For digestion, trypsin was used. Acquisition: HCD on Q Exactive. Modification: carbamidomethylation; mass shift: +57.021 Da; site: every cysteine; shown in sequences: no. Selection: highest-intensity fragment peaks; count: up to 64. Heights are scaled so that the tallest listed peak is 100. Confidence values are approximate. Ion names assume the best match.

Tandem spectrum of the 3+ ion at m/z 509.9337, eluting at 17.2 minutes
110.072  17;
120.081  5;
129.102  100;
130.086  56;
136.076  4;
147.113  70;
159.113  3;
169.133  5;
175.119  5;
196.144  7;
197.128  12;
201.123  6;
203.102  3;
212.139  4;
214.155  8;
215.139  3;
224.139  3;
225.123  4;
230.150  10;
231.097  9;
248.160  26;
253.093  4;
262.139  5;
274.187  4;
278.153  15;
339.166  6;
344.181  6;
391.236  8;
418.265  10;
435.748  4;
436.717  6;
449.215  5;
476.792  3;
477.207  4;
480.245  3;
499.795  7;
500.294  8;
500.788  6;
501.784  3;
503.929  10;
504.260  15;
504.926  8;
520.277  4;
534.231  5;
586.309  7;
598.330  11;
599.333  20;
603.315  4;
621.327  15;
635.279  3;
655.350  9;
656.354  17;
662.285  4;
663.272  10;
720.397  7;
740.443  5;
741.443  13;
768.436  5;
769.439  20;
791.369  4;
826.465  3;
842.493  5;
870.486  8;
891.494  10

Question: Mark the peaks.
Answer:
| m/z | ion |
|---|---|
| 110.072 | immonium H |
| 129.102 | y1-H2O |
| 130.086 | y1-NH3 |
| 147.113 | y1 |
| 214.155 | a2 |
| 224.139 | b2-H2O |
| 225.123 | b2-NH3 |
| 278.153 | y2 |
| 339.166 | b3-H2O |
| 344.181 | TEL internal |
| 391.236 | y3 |
| 477.207 | b4-NH3 |
| 503.929 | precursor-H2O 3+ |
| 504.260 | precursor-NH3 3+ |
| 520.277 | y4 |
| 534.231 | b5-NH3 |
| 586.309 | y10 2+ |
| 603.315 | y5-H2O |
| 621.327 | y5 |
| 662.285 | b6-H2O |
| 663.272 | b6-NH3 |
| 720.397 | y6 |
| 791.369 | b7-NH3 |

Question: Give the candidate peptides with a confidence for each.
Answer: QLDHGEKVTELMK (confidence 0.99)

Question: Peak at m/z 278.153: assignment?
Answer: m/z 278.153 is assigned as y2, that is, the last 2 residues (MK), charge 1+.